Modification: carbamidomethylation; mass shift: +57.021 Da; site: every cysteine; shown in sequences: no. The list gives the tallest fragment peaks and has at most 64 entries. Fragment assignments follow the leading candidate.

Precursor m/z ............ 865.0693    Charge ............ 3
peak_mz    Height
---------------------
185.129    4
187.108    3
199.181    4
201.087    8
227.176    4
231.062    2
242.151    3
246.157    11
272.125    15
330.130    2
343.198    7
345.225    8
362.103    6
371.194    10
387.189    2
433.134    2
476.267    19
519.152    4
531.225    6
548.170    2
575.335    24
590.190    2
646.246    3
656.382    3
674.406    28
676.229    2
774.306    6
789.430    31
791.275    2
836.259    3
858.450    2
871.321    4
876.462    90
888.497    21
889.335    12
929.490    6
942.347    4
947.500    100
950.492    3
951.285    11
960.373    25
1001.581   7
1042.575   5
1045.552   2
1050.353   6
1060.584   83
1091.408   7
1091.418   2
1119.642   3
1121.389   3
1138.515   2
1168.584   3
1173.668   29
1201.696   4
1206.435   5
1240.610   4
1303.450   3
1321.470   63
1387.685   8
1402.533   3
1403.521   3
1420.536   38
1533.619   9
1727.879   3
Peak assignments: y2 (246.157) | y3 (345.225) | y4 (476.267) | y5 (575.335) | y6 (674.406) | y7 (789.430) | y8 (876.462) | y9 (947.500) | y10 (1060.584) | y11 (1173.668) | b2 (201.087) | b3 (272.125) | b4 (371.194) | b5 (531.225) | b6 (646.246) | b7 (774.306) | b8 (889.335) | b9 (960.373) | b10 (1091.418) | b11 (1206.435) | b12 (1321.470) | b13 (1420.536) | b14 (1533.619) | y8-18 (858.450) | y9-18 (929.490) | y10-18 (1042.575) | b8-18 (871.321) | b12-18 (1303.450) | b13-18 (1402.533) | b13-17 (1403.521) | a4 (343.198) | internal-LA (185.129) | internal-IL-28 (199.181) | internal-IL (227.176) | internal-DD (231.062) | internal-DDV (330.130) | internal-MDD (362.103) | internal-LASD (387.189) | internal-CDQD (519.152)
Sequence: AEAVCDQDAMDDVILASDVVMVAR, 0.99
Modified residues: only the fixed ones | Elemental formula: C106H177N29O40S3 | Theoretical neutral mass: 2592.1870 Da | Intensity explained: 86% | Bond coverage: 21 of 23 | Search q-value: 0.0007 | Measured neutral mass: 2592.186 Da | Order not fixed by the main ion series: A1-E2, A23-R24

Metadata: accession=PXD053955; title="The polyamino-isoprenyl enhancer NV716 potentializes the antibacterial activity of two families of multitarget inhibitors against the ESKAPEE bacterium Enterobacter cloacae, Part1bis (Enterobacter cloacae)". organism=Enterobacter cloacae. Experimental condition: strain: ATCC 23355; material: cell lysate; extract: streptavidin enrichment of click-labelled proteins. Peptides were generated by digestion with trypsin. Spectrometer: Q Exactive Plus. These are deconvoluted peaks, so an ion of higher charge, the precursor included, can appear at its 1+ m/z.